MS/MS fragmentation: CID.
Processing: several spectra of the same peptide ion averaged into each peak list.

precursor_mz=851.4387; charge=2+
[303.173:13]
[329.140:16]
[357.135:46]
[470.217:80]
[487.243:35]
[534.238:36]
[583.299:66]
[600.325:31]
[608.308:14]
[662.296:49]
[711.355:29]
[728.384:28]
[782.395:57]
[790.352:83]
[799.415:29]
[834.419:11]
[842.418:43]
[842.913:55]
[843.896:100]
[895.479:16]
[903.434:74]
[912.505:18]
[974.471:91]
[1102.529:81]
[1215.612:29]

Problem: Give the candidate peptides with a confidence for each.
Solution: QSSALLQALQQC[Carbamidomethyl]AAGR (confidence 99%)

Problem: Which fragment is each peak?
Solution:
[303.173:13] [y3]
[329.140:16] [unknown]
[357.135:46] [b4-NH3]
[470.217:80] [b5-NH3]
[487.243:35] [b5]
[534.238:36] [y5]
[583.299:66] [b6-NH3]
[600.325:31] [b6]
[608.308:14] [y11++]
[662.296:49] [y6]
[711.355:29] [b7-NH3]
[728.384:28] [b7]
[782.395:57] [b8-NH3]
[790.352:83] [y7]
[799.415:29] [b8]
[834.419:11] [unknown]
[842.418:43] [parent-H2O++]
[842.913:55] [parent-NH3++]
[843.896:100] [unknown]
[895.479:16] [b9-NH3]
[903.434:74] [y8]
[912.505:18] [b9]
[974.471:91] [y9]
[1102.529:81] [y10]
[1215.612:29] [y11]